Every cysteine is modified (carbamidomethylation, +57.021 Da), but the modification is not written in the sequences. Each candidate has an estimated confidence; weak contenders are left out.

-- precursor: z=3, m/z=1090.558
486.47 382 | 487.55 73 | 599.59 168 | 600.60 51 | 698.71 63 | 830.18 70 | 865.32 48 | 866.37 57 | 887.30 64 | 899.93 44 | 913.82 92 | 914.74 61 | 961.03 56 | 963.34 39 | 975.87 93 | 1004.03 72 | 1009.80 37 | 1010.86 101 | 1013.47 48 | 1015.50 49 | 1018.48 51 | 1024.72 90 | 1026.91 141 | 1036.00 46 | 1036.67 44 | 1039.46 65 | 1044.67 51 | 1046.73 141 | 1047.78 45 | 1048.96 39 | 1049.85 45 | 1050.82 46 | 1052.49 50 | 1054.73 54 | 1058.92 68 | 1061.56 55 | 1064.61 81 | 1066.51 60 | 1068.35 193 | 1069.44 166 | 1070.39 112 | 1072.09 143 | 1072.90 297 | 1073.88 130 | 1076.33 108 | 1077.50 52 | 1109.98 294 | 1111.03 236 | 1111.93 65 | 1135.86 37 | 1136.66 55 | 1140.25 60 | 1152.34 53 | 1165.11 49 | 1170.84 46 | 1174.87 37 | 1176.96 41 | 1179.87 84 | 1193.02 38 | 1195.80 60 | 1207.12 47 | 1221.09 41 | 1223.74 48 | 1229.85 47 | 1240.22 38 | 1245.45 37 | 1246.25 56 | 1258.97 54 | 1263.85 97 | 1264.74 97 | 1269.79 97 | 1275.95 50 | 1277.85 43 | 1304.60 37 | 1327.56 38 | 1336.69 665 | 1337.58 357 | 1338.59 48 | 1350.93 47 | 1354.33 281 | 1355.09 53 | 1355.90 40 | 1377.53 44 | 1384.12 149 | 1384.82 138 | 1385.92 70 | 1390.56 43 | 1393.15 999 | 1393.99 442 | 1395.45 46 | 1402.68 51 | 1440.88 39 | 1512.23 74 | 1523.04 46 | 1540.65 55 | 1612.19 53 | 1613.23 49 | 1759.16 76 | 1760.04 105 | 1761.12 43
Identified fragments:
  486.47 y(4)
  599.59 y(5)
  698.71 y(6)
  913.82 y(8)
  1026.91 y(9)
  1068.35 y(20)++
  1269.79 y(25)++
  1064.61 b(11)
  1135.86 b(12)
  1263.85 b(13)
  1350.93 b(14)
  1759.16 b(18)
  1393.15 b(28)++
  1009.80 y(9)-NH3
  1046.73 b(11)-H2O
  1384.12 b(28)-H2O++
  487.55 y(4) isotope
  600.60 y(5) isotope
  914.74 y(8) isotope
  1047.78 b(11)-H2O isotope
  1264.74 b(13) isotope
Candidate: VFM[Oxidation]GLPASSSAAQSGGFM[Oxidation]PSSTLISQVLPTIR
Confidence in the match: very likely, 90%
Also possible: none
Mods: oxidation on M3 and oxidation on M18
Elemental formula: C143H233N37O46S2
Matched intensity: 31%
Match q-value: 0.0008

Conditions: Taxonomy: Selaginella moellendorffii. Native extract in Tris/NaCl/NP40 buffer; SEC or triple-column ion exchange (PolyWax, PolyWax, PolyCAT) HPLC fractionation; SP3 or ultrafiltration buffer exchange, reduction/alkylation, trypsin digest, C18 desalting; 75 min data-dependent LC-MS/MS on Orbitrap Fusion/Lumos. Proteins were digested with trypsin. The instrument used was Orbitrap Fusion Lumos. Expect fragment mass errors of up to 0.5 m/z.